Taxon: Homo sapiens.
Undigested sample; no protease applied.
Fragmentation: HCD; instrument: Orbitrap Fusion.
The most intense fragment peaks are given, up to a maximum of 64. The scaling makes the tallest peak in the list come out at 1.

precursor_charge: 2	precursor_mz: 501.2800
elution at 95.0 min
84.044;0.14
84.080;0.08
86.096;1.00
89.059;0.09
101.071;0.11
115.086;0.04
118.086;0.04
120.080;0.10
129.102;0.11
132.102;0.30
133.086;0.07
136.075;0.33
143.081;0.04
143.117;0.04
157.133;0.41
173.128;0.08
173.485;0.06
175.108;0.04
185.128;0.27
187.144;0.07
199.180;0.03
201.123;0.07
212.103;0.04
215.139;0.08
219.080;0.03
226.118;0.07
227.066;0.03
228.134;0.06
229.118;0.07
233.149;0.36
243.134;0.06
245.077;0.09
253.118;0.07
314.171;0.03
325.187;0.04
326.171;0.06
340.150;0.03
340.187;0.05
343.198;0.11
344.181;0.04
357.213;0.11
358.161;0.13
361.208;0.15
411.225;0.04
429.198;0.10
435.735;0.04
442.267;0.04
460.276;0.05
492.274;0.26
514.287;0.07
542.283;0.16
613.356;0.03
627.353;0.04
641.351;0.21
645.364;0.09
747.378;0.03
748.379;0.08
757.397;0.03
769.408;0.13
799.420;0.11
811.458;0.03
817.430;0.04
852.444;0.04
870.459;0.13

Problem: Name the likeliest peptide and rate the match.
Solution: ALEDLVQTL
Probability: 99%

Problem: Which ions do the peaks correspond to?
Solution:
m/z 84.044: immonium E-H2O
m/z 86.096: immonium L/I
m/z 101.071: immonium Q
m/z 132.102: y1
m/z 157.133: a2
m/z 185.128: b2
m/z 201.123: DL-CO internal
m/z 215.139: y2-H2O
m/z 227.066: ED-H2O internal
m/z 228.134: VQ internal
m/z 229.118: DL internal
m/z 233.149: y2
m/z 243.134: LE internal
m/z 245.077: ED internal
m/z 314.171: b3
m/z 340.150: LED-H2O internal
m/z 343.198: y3-H2O
m/z 344.181: y3-NH3
m/z 358.161: LED internal
m/z 361.208: y3
m/z 429.198: b4
m/z 442.267: y4-H2O
m/z 460.276: y4
m/z 492.274: parent-H2O++
m/z 514.287: a5
m/z 542.283: b5
m/z 613.356: a6
m/z 641.351: b6
m/z 769.408: b7
m/z 799.420: y7-H2O
m/z 817.430: y7
m/z 852.444: b8-H2O
m/z 870.459: b8